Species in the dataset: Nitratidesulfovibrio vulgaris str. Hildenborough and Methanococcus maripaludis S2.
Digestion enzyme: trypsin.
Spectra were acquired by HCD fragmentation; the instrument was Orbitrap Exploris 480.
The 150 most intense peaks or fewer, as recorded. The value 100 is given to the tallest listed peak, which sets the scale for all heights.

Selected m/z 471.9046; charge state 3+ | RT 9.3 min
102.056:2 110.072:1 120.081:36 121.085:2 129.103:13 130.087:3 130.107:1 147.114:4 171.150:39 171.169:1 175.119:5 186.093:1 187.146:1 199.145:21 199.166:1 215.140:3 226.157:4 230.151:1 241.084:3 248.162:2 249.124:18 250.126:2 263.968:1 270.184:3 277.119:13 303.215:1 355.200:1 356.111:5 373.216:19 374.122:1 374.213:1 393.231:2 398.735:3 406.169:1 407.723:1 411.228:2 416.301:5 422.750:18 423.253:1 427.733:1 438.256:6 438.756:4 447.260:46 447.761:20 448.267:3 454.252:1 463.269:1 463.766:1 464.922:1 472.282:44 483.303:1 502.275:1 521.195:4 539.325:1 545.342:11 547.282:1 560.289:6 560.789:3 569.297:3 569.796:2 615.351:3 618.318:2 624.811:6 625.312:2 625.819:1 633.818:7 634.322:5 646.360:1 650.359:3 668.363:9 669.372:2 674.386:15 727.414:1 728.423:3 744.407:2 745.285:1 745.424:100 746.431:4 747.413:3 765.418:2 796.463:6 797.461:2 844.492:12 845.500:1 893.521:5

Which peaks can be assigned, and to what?
E immonium at 102.056; F immonium at 120.081; F immonium isotope at 121.085; y1-H2O at 129.103; y1-NH3 at 130.087; y1-H2O isotope at 130.107; y1 at 147.114; y2-H2O at 230.151; y2 at 248.162; a2 at 249.124; a2 isotope at 250.126; b2 at 277.119; int. PKE at 355.200; int. EED-H2O at 356.111; int. EED at 374.122; y6^2+ at 398.735; b3 at 406.169; y3 at 411.228; y7-H2O^2+ at 438.256; y7-H2O^2+ isotope at 438.756; y7^2+ at 447.260; y7^2+ isotope at 447.761; b4 at 521.195; y4 at 539.325; y9-H2O^2+ at 560.289; y9-H2O^2+ isotope at 560.789; y9^2+ at 569.297; y9^2+ isotope at 569.796; y10-H2O^2+ at 624.811; y10-H2O^2+ isotope at 625.312; y10-H2O^2+ 2nd isotope at 625.819; y10^2+ at 633.818; y10^2+ isotope at 634.322; int. PKEKY at 646.360; y5-H2O at 650.359; y5 at 668.363; int. PKEKYT at 747.413; y6 at 796.463; y6 isotope at 797.461; y7 at 893.521

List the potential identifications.
FEEDPKEKYTK
Match confidence: secure
Also possible: none found
Looks chimeric with: VVAEEIKR, 2+, precursor 472.29. Ions: y1 at 175.119; b2 at 199.145; b3 at 270.184; y2 at 303.215; y3 at 416.301; y4 at 545.342; y5 at 674.386; y6 at 745.424; y7 at 844.492